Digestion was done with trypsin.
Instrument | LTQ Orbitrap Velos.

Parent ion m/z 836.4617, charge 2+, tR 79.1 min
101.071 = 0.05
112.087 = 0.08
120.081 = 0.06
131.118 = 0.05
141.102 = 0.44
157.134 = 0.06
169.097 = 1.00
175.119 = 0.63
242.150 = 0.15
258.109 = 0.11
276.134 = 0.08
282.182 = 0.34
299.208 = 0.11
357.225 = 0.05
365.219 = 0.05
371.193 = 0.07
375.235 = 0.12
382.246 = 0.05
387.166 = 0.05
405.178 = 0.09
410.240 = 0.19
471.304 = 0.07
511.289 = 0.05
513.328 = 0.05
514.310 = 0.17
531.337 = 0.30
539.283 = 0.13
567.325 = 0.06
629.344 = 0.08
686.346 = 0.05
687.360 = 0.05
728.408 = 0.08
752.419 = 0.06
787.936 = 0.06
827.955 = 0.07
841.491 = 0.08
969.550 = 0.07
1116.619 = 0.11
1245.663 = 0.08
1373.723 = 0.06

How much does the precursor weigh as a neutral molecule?
Computed: 1670.909 Da. Method: (m/z − 1.00728) × 2.

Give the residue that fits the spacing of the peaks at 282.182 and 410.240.
It works out to 128.058, which fits glutamine (Q) (residue mass 128.059).

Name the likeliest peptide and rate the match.
PALQEFQLVDLSRR
Estimated probability: 99%

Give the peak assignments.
{"b2": 169.10, "y1": 175.12, "a2": 141.10, "b3": 282.18, "y4": 531.34, "b4": 410.24, "y4-NH3": 514.31, "LQ internal": 242.15, "b5": 539.28, "QE internal": 258.11, "y9-NH3": 1116.62, "QEF internal": 405.18, "y5-NH3": 629.34, "y7-NH3": 841.49, "y10-NH3": 1245.66, "imm. R-NH3": 112.09, "y6-NH3": 728.41, "FQ internal": 276.13, "y8-NH3": 969.55, "LQE internal": 371.19, "prec-NH3++": 827.96, "y9++": 567.33, "y12++": 752.42, "imm. F": 120.08, "y13++": 787.94, "y11-NH3": 1373.72, "LSR internal": 357.23, "y4-H2O": 513.33, "a4": 382.25, "b6": 686.35, "QEF-H2O internal": 387.17, "y11-NH3++": 687.36, "imm. Q": 101.07, "a5": 511.29}

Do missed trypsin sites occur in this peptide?
1 (after R13).